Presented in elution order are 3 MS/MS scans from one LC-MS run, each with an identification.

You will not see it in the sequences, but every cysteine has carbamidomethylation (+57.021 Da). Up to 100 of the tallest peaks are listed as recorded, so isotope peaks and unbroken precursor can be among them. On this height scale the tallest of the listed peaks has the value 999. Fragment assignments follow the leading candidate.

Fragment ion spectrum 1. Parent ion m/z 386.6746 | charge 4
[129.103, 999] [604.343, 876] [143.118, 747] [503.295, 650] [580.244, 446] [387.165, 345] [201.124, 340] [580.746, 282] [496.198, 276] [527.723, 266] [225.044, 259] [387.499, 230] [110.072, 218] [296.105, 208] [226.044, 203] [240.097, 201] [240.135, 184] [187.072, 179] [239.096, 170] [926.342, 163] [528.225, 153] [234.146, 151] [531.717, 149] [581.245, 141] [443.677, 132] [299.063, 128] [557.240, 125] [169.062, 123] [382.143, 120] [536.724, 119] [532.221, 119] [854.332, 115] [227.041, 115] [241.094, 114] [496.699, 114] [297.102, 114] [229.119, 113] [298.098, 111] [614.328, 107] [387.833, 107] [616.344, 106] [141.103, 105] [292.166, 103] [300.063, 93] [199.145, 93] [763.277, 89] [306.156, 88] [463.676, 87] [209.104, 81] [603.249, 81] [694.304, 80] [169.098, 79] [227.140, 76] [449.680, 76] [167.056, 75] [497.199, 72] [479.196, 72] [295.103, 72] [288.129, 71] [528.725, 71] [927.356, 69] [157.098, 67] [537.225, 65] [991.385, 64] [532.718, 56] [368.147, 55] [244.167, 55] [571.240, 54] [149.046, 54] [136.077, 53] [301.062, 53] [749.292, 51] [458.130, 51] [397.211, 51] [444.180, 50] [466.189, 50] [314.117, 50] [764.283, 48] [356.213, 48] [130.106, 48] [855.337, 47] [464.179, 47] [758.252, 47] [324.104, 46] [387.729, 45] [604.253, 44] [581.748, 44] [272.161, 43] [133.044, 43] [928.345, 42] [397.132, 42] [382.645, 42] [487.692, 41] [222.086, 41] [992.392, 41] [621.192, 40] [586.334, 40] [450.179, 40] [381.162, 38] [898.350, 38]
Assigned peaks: immonium H 110.07; immonium C(cam) 133.04; immonium Y 136.08; a2 201.12; b2 229.12; y2 234.15; y3 397.21; y7++ 496.20; y7++ isotope 496.70; y7++ 2nd isotope 497.20; y8++ 531.72; y8++ isotope 532.22; y8++ 2nd isotope 532.72; y4 557.24; y9-H2O++ 571.24; y9++ 580.24; y9++ isotope 580.75; y9++ 2nd isotope 581.25; y9++ 3rd isotope 581.75; y5 694.30; y6 854.33; y6 isotope 855.34; y7 991.39; y7 isotope 992.39
Top hit: VEGVPAHCHCYKS
Posterior probability: 99%

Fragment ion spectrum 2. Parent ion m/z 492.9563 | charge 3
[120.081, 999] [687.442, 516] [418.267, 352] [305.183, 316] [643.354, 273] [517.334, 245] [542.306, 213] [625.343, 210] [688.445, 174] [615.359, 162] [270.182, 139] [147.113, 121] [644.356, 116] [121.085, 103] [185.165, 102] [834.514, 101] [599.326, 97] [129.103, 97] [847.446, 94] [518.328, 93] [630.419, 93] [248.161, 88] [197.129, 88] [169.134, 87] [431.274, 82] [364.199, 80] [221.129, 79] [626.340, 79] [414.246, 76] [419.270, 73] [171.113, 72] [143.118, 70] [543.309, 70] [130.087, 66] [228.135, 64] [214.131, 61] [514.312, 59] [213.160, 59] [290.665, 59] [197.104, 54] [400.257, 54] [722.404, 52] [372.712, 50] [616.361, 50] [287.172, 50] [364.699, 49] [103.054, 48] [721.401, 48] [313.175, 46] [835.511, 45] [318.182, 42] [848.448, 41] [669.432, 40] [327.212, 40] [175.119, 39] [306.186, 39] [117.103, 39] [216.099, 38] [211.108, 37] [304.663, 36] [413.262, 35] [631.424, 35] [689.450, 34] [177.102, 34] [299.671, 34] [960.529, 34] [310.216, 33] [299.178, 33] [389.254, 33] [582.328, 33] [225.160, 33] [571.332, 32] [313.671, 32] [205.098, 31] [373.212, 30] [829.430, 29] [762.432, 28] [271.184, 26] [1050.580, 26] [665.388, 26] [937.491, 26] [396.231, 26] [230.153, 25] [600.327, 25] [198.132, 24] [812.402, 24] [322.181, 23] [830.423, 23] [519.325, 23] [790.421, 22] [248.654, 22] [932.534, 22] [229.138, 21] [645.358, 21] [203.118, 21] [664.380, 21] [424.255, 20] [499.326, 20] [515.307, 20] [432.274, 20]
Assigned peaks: immonium F 120.08; immonium F isotope 121.09; y1-H2O 129.10; y1-NH3 130.09; int. GL-CO 143.12; y1 147.11; int. GL 171.11; int. FG-CO 177.10; int. LV-CO 185.17; b2-NH3 197.10; int. FG 205.10; int. LV 213.16; b2 214.13; int. SQ 216.10; y2-H2O 230.15; y2 248.16; int. GLV 270.18; int. GLV isotope 271.18; y3-H2O 287.17; y3 305.18; y3 isotope 306.19; b6-H2O++ 313.18; b6-NH3++ 313.67; int. FGL 318.18; b6++ 322.18; b3 327.21; y4-H2O 400.26; b4 414.25; y4 418.27; y4 isotope 419.27; y5-H2O 499.33; a5 514.31; y5 517.33; b5 542.31; b5 isotope 543.31; b12++ 615.36; b6-H2O 625.34; y6 630.42; y6 isotope 631.42; b6 643.35; b6 isotope 644.36; b6 2nd isotope 645.36; y7-H2O 669.43; y7 687.44; y7 isotope 688.45; y7 2nd isotope 689.45; a7 762.43; b7 790.42; b8-H2O 829.43; b8-NH3 830.42; y8 834.51; y8 isotope 835.51; b8 847.45; b8 isotope 848.45; a9 932.53; b9 960.53
Top hit: GRISQTFGLVIGTK
Posterior probability: 99%
Likely interfering peptide: VQPVISQGFGATIR [z=3] - y1 175.12; b2 228.14; y3 389.25; b4 424.26; y6 664.38; y7 721.40

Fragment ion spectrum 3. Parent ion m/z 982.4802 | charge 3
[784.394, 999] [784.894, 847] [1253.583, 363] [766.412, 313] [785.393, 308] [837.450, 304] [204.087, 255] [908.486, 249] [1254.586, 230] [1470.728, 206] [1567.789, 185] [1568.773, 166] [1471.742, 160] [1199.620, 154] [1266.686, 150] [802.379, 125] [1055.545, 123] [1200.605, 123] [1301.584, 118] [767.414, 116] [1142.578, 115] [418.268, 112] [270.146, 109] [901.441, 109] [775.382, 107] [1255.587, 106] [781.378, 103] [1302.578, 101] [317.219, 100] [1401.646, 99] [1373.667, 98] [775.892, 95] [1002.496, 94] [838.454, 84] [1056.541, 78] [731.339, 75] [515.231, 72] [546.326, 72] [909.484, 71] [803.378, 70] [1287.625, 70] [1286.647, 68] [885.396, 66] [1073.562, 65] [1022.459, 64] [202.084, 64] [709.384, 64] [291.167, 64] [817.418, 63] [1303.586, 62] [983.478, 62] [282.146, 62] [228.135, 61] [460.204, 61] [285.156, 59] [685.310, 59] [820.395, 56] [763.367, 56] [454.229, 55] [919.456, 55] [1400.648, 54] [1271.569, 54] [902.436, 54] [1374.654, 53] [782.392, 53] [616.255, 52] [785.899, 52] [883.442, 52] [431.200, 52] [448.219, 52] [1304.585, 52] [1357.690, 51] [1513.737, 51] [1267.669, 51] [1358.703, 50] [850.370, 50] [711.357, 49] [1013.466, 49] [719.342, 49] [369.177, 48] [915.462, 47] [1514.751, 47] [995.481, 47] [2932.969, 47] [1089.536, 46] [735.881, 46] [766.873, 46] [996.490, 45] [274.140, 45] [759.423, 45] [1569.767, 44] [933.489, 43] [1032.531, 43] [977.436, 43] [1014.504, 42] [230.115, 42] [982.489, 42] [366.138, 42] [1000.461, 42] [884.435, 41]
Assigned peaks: int. NS 202.08; int. QT 230.12; b3-H2O 270.15; int. PPS 282.15; y3 317.22; int. PPSS 369.18; y4 418.27; y5 546.33; y6 709.38; b7 719.34; y7 766.41; y7 isotope 767.41; y16-H2O++ 775.38; y16++ 784.39; y16++ isotope 784.89; y16++ 2nd isotope 785.39; y16++ 3rd isotope 785.90; b8-H2O 802.38; b8-H2O isotope 803.38; b8 820.40; y8 837.45; y8 isotope 838.45; b9-H2O 901.44; b9-H2O isotope 902.44; y9 908.49; y9 isotope 909.48; b9 919.46; b10 1032.53; y10 1055.55; y10 isotope 1056.54; y11 1142.58; y12 1199.62; y13 1286.65; y14 1373.67; y15 1470.73; y15 isotope 1471.74; y16 1567.79
Top hit: VSTVNSMTVLGSSDPPSSGSFAAGYQTGLK
Posterior probability: 99%

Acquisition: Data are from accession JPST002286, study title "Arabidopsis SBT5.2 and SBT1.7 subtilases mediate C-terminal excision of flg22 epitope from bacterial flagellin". Protease for the digest: trypsin. The fragmentation method was HCD, and the measurements were made on Q Exactive.